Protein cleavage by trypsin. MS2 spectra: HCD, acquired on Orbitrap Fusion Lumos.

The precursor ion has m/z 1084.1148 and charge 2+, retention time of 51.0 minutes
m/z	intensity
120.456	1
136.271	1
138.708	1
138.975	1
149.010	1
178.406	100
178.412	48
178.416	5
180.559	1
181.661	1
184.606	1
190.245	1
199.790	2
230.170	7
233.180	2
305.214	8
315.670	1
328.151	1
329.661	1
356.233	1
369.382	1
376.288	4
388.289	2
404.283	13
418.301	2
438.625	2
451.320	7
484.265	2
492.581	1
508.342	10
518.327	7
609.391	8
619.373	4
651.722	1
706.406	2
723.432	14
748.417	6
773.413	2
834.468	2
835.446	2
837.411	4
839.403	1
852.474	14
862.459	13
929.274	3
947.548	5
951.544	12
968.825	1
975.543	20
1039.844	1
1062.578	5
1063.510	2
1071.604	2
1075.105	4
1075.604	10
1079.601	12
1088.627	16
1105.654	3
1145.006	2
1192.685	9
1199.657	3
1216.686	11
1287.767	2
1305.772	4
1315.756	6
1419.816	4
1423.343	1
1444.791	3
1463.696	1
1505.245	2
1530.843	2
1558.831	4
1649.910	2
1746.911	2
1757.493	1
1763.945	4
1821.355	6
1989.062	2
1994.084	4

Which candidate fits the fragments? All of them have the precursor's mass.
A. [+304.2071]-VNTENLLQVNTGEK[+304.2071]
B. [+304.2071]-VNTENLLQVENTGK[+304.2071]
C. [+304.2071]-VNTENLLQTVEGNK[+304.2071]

Answer: B

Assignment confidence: 99%
What each peak is: y1 = 451.32, y2 = 508.34, y3 = 609.39, y4 = 723.43, y5 = 852.47, y6 = 951.54, y7 = 1079.60, y8 = 1192.69, y9 = 1305.77, y10 = 1419.82, y12 = 1649.91, y13 = 1763.95, b1 = 404.28, b2 = 518.33, b3 = 619.37, b4 = 748.42, b5 = 862.46, b6 = 975.54, b7 = 1088.63, b8 = 1216.69, b9 = 1315.76, b10 = 1444.79, b11 = 1558.83, y4-NH3 = 706.41, y5-H2O = 834.47, y5-NH3 = 835.45, y7-NH3 = 1062.58, y9-H2O = 1287.77, y11-H2O = 1530.84, y13-NH3 = 1746.91, b7-NH3 = 1071.60, b8-NH3 = 1199.66, a1 = 376.29, a6 = 947.55, prec-H2O++ = 1075.11, prec-NH3++ = 1075.60, tag ion = 305.21